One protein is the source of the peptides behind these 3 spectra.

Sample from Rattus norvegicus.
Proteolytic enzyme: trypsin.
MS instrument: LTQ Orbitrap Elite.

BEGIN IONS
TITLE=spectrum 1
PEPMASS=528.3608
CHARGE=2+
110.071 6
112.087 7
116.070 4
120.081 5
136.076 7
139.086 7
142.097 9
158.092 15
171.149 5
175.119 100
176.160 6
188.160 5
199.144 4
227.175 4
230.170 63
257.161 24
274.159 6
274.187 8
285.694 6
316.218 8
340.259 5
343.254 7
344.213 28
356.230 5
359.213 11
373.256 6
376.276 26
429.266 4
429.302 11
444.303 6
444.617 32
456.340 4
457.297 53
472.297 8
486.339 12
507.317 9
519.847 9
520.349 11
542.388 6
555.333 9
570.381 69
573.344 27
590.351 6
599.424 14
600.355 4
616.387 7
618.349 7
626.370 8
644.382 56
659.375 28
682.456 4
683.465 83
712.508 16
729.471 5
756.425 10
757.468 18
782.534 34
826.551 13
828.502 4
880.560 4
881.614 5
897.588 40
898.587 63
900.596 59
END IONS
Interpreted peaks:
y1	175.119
y2	274.187
y3	373.256
y4	486.339
y5	599.424
y6	712.508
b1	344.213
b2	457.297
b3	570.381
b4	683.465
b5	782.534
y1-NH3	158.092
y2-NH3	257.161
y3-NH3	356.230
a1	316.218
a2	429.302
a3	542.388
precursor-NH3²⁺	519.847
internal-VV-CO	171.149
internal-VV	199.144
internal-LI	227.175
internal-LIL	340.259
immonium R-NH3	112.087
whole tag	230.170
precursor-NH3²⁺ isotope	520.349
Best match: [TMT6plex]-NLILVVR, high, 99%

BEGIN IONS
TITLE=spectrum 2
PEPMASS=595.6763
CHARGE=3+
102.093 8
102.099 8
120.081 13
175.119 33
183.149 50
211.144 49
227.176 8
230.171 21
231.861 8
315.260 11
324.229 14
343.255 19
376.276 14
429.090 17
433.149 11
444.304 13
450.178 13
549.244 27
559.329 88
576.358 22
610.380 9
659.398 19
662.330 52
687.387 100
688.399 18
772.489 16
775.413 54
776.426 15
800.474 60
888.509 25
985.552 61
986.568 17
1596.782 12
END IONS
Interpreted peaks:
y1	175.119
y3	450.178
y4	549.244
y5	662.330
y6	775.413
y8	985.552
b1	343.255
b2	444.304
b3	559.329
b4	687.387
b5	800.474
y3-NH3	433.149
a1	315.260
a4	659.398
internal-LP-CO	183.149
internal-LP	211.144
internal-LI	227.176
internal-LPL	324.229
whole tag	230.171
Best match: [TMT6plex]-LTDQLPLIIVC[Carbamidomethyl]DR, high, 99%

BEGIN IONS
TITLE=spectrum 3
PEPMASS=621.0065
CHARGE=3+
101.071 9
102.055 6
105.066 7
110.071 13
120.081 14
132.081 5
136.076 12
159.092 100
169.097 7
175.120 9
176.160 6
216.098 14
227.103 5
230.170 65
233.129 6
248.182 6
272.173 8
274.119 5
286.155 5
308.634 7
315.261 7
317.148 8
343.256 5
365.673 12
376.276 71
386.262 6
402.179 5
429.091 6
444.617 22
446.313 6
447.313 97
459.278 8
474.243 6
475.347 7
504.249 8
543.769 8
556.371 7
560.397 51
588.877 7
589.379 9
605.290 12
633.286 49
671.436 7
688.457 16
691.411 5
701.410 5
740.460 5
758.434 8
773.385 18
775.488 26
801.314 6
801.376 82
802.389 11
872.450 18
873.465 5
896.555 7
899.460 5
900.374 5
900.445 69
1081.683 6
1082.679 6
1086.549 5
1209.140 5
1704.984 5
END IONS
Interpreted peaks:
y1	376.276
y2	447.313
y3	560.397
y4	688.457
y5	775.488
b2	504.249
b3	633.286
b5	801.376
b6	900.445
y4-NH3	671.436
a3	605.290
a5	773.385
a6	872.450
internal-PA	169.097
internal-SQ	216.098
internal-EP	227.103
internal-WS	274.119
internal-VW	286.155
internal-WSQ	402.179
immonium Q	101.071
immonium E	102.055
immonium W	159.092
whole tag	230.170
Best match: [TMT6plex]-C[Carbamidomethyl]NEPAVWSQLAK[TMT6plex], high, 99%

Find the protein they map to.
Clathrin heavy chain 1 (Cltc, P11442).